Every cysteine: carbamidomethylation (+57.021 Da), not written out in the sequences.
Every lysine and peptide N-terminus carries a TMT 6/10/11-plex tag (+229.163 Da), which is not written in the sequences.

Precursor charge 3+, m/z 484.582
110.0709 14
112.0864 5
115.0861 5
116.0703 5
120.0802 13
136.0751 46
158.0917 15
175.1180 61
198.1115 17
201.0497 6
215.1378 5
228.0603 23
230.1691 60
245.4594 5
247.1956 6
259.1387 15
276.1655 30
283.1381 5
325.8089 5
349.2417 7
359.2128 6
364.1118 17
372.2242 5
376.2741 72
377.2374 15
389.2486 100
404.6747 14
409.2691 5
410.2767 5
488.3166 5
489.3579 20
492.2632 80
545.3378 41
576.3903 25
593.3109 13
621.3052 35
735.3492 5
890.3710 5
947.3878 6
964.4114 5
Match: FDENGDGVITR, probability 0.99
Calculated mass: 1450.7255 Da
Matched intensity: 64%
Bonds covered: 9 of 10
Source protein: Uncharacterized protein (CHLRE_17g705000v5, A8IPQ9)
Residues: 557-567
Neutral mass: 1450.724 Da
Residues whose order the peaks leave open: G5-D6
Matched peaks: 112.0864: imm. R-NH3 | 120.0802: imm. F | 158.0917: y_1-NH3+ | 175.1180: y_1+ | 215.1378: int(IT) | 230.1691: tag ion | 259.1387: y_2-NH3+ | 276.1655: y_2+ | 349.2417: a_1+ | 372.2242: y_3-NH3+ | 377.2374: b_1+ | 389.2486: y_3+ | 488.3166: y_4+ | 492.2632: b_2+ | 545.3378: y_5+ | 593.3109: a_3+ | 621.3052: b_3+ | 735.3492: b_4+ | 890.3710: b_6-NH3+ | 947.3878: b_7-NH3+ | 964.4114: b_7+

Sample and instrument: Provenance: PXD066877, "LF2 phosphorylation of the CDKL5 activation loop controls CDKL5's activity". The sample under study is from Chlamydomonas reinhardtii. Recorded for this sample: method: TMT 6-plex, Q Exactive Plus. Digestion: trypsin. Fragmentation mode: HCD.